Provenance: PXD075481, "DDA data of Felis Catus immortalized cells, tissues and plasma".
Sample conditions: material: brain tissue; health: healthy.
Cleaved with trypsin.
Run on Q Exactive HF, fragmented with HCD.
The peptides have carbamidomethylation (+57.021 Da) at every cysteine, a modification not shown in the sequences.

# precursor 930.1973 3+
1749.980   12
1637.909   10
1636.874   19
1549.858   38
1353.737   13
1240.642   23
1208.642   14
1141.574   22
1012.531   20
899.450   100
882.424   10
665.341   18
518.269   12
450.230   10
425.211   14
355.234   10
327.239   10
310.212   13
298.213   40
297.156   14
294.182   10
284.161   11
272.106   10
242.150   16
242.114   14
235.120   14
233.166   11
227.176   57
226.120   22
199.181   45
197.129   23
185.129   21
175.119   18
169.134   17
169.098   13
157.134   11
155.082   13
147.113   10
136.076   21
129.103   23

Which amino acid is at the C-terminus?
Arginine, written R.

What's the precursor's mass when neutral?
2787.570 Da, the result of (m/z minus 1.00728) times 3.

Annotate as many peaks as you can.
m/z 175.119: y1
m/z 518.269: y5
m/z 665.341: y6
m/z 899.450: y8
m/z 450.230: y8^2
m/z 1012.531: y9
m/z 1141.574: y10
m/z 1240.642: y11
m/z 1353.737: y12
m/z 1549.858: y14
m/z 1636.874: y15
m/z 1749.980: y16
m/z 227.176: b2
m/z 298.213: b3
m/z 882.424: y8-NH3
m/z 199.181: a2
m/z 155.082: int GP
m/z 157.134: int IA-CO
m/z 169.098: int PA
m/z 169.134: int PV-CO
m/z 185.129: int IA
m/z 197.129: int PV
m/z 226.120: int GPA
m/z 235.120: int PH
m/z 242.150: int ALG
m/z 284.161: int SPV
m/z 297.156: int PAGA
m/z 310.212: int PVI
m/z 355.234: int IALG

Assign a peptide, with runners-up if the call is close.
1. IIALGPAGAQFLSPVIVEIPHFASQGR - high

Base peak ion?
At m/z 899.450: y8, corresponding to the last 8 residues (PHFASQGR), charge 1+.

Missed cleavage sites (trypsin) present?
No site was missed.

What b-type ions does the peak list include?
b2 and b3.